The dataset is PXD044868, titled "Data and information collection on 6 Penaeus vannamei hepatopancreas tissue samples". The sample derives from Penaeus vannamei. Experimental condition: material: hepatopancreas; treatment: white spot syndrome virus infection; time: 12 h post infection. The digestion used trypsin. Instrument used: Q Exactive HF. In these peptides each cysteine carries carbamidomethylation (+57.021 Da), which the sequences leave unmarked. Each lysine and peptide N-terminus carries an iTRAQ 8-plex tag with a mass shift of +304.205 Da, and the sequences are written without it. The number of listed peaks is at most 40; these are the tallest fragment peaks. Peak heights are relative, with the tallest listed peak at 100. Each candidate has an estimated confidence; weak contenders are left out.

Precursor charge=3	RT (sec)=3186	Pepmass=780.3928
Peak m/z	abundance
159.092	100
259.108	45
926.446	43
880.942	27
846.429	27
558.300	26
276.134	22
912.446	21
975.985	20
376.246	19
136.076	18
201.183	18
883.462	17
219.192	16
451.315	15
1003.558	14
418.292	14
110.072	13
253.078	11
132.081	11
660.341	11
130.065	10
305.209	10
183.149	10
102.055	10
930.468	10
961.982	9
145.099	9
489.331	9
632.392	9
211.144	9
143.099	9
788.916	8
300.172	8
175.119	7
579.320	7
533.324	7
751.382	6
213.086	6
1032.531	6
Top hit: ALVEDRPQSFEDCVLWA
Reliability: 90%
Modifications: only the fixed ones
Precursor error: -0.2 ppm
Matched intensity: 39%
Cleavages seen: 7 of 16
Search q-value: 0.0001
Organism: Penaeus vannamei
Precursor neutral mass: 2338.157 Da
Order taken from the database: V3-E11, W16-A17
What each peak is: 276.134 is y2, 376.246 is b1, 489.331 is b2, 788.916 is b11(2+), 846.429 is b12(2+), 926.446 is b13(2+), 975.985 is b14(2+), 1032.531 is b15(2+), 102.055 is imm. E, 159.092 is imm. W